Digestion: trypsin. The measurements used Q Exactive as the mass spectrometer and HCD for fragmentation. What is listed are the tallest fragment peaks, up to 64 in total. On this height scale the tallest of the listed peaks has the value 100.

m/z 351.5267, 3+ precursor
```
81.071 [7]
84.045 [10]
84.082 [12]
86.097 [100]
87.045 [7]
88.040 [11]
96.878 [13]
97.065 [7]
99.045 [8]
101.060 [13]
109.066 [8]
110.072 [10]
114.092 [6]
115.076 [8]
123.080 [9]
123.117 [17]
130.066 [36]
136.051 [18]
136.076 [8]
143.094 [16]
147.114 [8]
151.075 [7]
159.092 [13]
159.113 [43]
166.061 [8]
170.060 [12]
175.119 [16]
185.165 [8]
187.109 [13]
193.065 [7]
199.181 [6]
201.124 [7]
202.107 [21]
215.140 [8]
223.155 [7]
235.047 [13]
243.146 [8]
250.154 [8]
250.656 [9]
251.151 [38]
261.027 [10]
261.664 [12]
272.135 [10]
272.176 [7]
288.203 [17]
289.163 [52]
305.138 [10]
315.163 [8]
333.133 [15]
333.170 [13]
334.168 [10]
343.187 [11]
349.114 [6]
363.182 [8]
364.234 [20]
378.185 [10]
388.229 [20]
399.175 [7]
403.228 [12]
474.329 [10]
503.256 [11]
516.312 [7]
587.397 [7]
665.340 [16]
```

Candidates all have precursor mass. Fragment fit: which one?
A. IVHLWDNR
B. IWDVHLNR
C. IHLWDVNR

IHLWDVNR, labeled C.

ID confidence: almost certain, 99%
Fragment annotation: 86.097 [L/I immonium]; 88.040 [D immonium]; 110.072 [H immonium]; 159.092 [W immonium]; 175.119 [y1]; 223.155 [a2]; 251.151 [b2]; 272.135 [y2-NH3]; 289.163 [y2]; 333.170 [b5^2]; 364.234 [b3]; 388.229 [y3]; 503.256 [y4]; 665.340 [b5]